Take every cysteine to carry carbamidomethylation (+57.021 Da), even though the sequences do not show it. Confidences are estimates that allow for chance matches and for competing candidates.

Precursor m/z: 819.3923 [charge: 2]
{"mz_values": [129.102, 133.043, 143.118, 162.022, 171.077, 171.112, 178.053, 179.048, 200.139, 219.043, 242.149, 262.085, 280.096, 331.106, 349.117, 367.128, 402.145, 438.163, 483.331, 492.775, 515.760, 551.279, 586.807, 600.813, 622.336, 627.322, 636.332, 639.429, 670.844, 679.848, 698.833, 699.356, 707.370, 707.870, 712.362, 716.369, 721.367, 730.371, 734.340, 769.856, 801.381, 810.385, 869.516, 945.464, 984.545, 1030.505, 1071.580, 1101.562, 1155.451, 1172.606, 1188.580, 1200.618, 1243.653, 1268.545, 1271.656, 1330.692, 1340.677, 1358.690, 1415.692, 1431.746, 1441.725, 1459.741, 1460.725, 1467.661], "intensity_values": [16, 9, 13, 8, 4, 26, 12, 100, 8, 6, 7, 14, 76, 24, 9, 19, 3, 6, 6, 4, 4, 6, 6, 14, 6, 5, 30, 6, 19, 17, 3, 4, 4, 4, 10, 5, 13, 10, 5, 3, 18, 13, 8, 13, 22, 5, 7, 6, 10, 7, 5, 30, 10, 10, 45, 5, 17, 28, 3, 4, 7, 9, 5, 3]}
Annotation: {"133.043": "imm. C(cam)", "143.118": "a(2)", "171.112": "b(2)", "179.048": "y(1)", "200.139": "internal-AK", "242.149": "b(3)", "262.085": "y(2)-18", "280.096": "y(2)", "349.117": "y(3)-18", "367.128": "y(3)", "438.163": "y(4)", "483.331": "b(5)", "492.775": "b(9)(2+)", "600.813": "b(11)(2+)", "627.322": "b(12)-18(2+)", "636.332": "b(12)(2+)", "639.429": "b(6)", "670.844": "b(13)-18(2+)", "679.848": "b(13)(2+)", "721.367": "b(14)-18(2+)", "730.371": "b(14)(2+)", "734.340": "y(13)(2+)", "769.856": "y(14)(2+)", "810.385": "precursor-18(2+)", "869.516": "b(8)", "984.545": "b(9)", "1071.580": "b(10)", "1155.451": "y(10)", "1200.618": "b(11)", "1243.653": "a(12)", "1268.545": "y(11)", "1271.656": "b(12)", "1330.692": "a(13)", "1340.677": "b(13)-18", "1358.690": "b(13)", "1431.746": "a(14)", "1441.725": "b(14)-18", "1459.741": "b(14)", "1467.661": "y(13)"}
Top candidate: VAAKIRTEDSEASTC, probability 99%
Modifications: only the fixed ones | Chemical formula: C65H112N20O27S | Calculated monoisotopic mass: 1636.7726 Da | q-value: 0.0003 | From protein: Prolyl endopeptidase-like (PREPL, Q4J6C6) | Protein's organism: Homo sapiens | Precursor neutral mass: 1636.770 Da | Peptide ends: one end was not made by the enzyme

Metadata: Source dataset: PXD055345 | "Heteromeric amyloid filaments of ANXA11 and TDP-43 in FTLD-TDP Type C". Sample origin: Homo sapiens. Sarkosyl-insoluble filaments, HFIP disassembly, urea, reduction/alkylation, chymotrypsin digestion, STAGE-tip fractionation (5-60% MeCN), nanoLC C18, Q Exactive Plus, DDA top15. Conditions of this sample: material: prefrontal cortex, sarkosyl-insoluble filament extract; clinical group: FTLD-TDP type C; extract: sarkosyl-insoluble, chymotrypsin digest; fraction: 1. Digested with chymotrypsin. Tandem mass spectra were obtained on Q Exactive Plus by means of HCD fragmentation.